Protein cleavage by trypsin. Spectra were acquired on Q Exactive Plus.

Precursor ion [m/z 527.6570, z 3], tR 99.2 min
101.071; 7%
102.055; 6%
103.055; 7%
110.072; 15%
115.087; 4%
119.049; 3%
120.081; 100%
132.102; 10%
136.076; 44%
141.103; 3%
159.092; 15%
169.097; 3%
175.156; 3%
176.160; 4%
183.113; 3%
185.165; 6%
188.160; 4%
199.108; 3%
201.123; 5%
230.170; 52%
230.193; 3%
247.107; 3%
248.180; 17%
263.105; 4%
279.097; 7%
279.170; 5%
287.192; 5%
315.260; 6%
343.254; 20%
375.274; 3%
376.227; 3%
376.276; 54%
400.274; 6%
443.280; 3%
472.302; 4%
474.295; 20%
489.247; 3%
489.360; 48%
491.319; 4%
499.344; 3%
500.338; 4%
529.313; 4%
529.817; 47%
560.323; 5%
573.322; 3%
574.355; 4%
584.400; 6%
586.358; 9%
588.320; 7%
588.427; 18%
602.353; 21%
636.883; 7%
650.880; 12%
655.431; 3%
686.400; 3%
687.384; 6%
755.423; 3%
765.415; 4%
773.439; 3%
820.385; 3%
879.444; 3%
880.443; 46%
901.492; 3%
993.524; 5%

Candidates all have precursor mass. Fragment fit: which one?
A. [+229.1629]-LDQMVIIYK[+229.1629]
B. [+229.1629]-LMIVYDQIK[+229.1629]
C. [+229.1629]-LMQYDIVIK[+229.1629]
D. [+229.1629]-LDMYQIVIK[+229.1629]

C - [+229.1629]-LMQYDIVIK[+229.1629]. The matched b and y ions number 2 for A, 4 for B, 9 for C and 6 for D.

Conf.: 0.99
What each peak is: Imm-Q (101.071), Imm-Y (136.076), cleaved tag (230.170), a1 (315.260), b1 (343.254), y1 (376.276), b2 (474.295), y2 (489.360), a3 (574.355), y3 (588.427), b3 (602.353), b4 (765.415), b5 (880.443), b6 (993.524)